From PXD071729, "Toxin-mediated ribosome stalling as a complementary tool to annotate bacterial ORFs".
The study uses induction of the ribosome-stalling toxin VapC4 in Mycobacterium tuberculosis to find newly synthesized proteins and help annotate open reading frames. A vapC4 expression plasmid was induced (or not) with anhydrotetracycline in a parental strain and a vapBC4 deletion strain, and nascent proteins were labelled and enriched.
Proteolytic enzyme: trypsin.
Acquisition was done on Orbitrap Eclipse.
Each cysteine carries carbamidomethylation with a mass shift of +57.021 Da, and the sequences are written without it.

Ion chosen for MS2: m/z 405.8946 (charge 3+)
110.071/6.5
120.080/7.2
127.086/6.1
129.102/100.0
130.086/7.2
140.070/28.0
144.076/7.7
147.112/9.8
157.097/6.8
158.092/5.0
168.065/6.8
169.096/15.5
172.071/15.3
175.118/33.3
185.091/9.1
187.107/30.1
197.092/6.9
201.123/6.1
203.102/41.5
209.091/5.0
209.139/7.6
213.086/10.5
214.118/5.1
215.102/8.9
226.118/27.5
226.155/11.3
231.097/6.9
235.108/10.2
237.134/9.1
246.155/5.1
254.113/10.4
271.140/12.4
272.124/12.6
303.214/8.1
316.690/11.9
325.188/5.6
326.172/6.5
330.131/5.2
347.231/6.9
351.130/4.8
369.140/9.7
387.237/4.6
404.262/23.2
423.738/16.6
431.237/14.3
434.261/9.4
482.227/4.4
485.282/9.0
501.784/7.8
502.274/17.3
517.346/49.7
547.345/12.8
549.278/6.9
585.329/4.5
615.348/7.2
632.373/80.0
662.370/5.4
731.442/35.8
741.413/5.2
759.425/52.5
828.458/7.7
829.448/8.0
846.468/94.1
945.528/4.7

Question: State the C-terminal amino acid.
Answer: R, that is, arginine.

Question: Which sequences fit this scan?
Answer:
  VNGVDVDLTKR - secure

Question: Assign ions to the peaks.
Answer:
- int(GV-CO), 129.102
- int(NG-CO), 144.076
- int(GV), 157.097
- y1-NH3, 158.092
- int(NG), 172.071
- y1, 175.118
- int(VD-CO), 187.107
- b2-NH3, 197.092
- b2, 214.118
- int(VD), 215.102
- b3-NH3, 254.113
- b3, 271.140
- int(GVD), 272.124
- y2, 303.214
- y5^2, 316.690
- int(DVD), 330.131
- y3-NH3, 387.237
- y3, 404.262
- y7^2, 423.738
- y9^2, 501.784
- y4, 517.346
- y5-NH3, 615.348
- y5, 632.373
- y6, 731.442
- y7-H2O, 828.458
- y7-NH3, 829.448
- y7, 846.468
- y8, 945.528
Likely co-fragmented peptide: TEPKPDLSSLK, charge 3, m/z 405.56; its peaks: y1 147.112, b2 231.097, y3 347.231, y4 434.261, y5 547.345, y6 662.370, y7 759.425